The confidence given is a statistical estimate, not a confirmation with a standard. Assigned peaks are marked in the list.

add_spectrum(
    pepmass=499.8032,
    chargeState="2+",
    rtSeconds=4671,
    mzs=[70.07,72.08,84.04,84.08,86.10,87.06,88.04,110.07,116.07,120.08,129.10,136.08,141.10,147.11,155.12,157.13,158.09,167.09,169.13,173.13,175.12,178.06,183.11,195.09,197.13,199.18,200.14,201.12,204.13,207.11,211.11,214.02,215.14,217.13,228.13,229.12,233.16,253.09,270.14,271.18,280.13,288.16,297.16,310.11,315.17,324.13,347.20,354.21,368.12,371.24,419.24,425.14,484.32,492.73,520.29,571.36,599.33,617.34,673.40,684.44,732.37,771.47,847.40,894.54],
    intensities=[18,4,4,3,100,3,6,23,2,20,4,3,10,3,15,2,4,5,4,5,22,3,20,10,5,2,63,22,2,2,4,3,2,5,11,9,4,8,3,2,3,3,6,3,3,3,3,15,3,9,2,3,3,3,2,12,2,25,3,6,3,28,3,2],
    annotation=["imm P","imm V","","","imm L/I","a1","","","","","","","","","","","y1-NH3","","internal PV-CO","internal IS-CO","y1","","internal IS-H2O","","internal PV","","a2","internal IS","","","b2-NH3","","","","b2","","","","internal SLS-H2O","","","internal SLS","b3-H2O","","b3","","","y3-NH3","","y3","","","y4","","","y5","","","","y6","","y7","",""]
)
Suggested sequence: NISLSIPVR
Estimated probability: 99%
Chemical formula: C44H79N13O13
Mass error: -0.2 ppm
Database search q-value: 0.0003
Neutral mass: 997.592 Da
Likely interfering peptide: LDILGHDDPTMIR (3+, m/z 499.26): 229.12: b2 | 419.24: y3 | 520.29: y4 | 617.34: y5 | 732.37: y6 | 847.40: y7

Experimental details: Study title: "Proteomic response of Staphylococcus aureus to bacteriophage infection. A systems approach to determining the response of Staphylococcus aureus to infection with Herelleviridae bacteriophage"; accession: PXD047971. Sample origin: Staphylococcus aureus. The sample: strain: SA191REV (sequence type 239); material: cells; medium: LB. Proteolysis: trypsin. The experiment used Q Exactive HF as its mass spectrometer.